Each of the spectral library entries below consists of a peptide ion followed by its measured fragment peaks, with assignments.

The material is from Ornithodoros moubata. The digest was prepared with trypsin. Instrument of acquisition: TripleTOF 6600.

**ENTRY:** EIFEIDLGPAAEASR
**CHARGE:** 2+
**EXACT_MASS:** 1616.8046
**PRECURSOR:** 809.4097
Product m/z	I	annotation
120.080	58	imm(F)
129.101	28
136.076	87
159.106	25
175.120	20	y1
199.180	29
204.086	25
243.134	43	b2
249.143	20
311.182	20
390.196	20	b3
391.237	20
471.241	20
519.244	28	b4
520.225	21
533.269	20	y5
647.342	26
701.356	43	y7
704.359	61
730.393	25
758.377	54	y8
775.396	46
831.435	20
871.458	29	y9
888.478	40
917.464	20	b8
945.502	28
960.513	36
986.493	100	y10
1013.524	28
1031.518	23
1060.562	25
1089.475	23
1099.581	52	y11
1108.456	28
1130.576	30
1147.478	26
1164.542	22
1228.624	23	y12
1375.680	26	y13
Chance of being right: 98%

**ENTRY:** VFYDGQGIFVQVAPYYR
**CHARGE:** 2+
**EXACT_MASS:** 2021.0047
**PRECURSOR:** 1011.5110
Product m/z	I	annotation
120.083	38	imm(F)
136.077	30	imm(Y)
138.053	23
145.055	23
163.063	46
166.059	31
171.112	23
173.089	23
185.168	61
204.089	31
226.118	23
237.138	69
247.142	23	b2
251.113	23
308.023	30
350.214	23
366.131	23
373.164	23
443.215	23
455.261	23
482.278	23
519.250	30
558.299	23
598.301	100	y4
741.346	23
743.403	23
768.408	30	y6
795.377	23
839.553	23
871.058	23
896.464	46	y7
995.555	31
1056.002	23
1142.585	63	y9
1143.609	30
1255.698	23	y10
1312.708	54	y11
1389.654	23
1474.647	23
1497.765	30	y13
Chance of being right: 99%

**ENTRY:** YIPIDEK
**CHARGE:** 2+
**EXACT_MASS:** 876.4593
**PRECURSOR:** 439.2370
Product m/z	I	annotation
136.076	21	imm(Y)
147.113	1	y1
183.150	2	internal-IP-CO
211.147	2	internal-IP
245.150	1
249.160	50	a2
258.145	3	y2-H2O
276.157	5	y2
277.155	14	b2
326.172	7	internal-PID
391.184	7	y3
437.245	1
455.214	5	internal-PIDE
473.223	1
504.267	3	y4
583.307	3	y5-H2O
601.320	100	y5
604.332	1
605.330	2
650.384	1
765.416	1
877.497	3
Chance of being right: 99%

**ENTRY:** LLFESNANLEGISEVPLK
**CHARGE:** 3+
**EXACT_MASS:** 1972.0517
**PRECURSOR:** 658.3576
Product m/z	I	annotation
102.055	14	imm(E)
120.080	31	imm(F)
136.076	19
143.118	10
147.113	19	y1
199.179	23	a2
227.178	23	b2
249.134	10
262.152	17
277.116	11	internal-FE
300.137	10
357.249	100	y3
375.233	23
408.750	10
456.316	13	y4
488.319	45
503.281	14	b4
597.269	12
601.407	43
656.394	12
672.390	71	y6
729.466	26
734.343	17
773.341	12
775.393	18	b7
776.370	10
816.493	91
839.528	10
842.497	65	y8
844.472	12
872.415	15	b8-NH3
889.441	32	b8
925.374	11
961.408	10
971.543	40	y9
1002.512	13	b9
1085.631	12
1116.528	12
1188.586	11	b11
1315.646	33
Chance of being right: 99%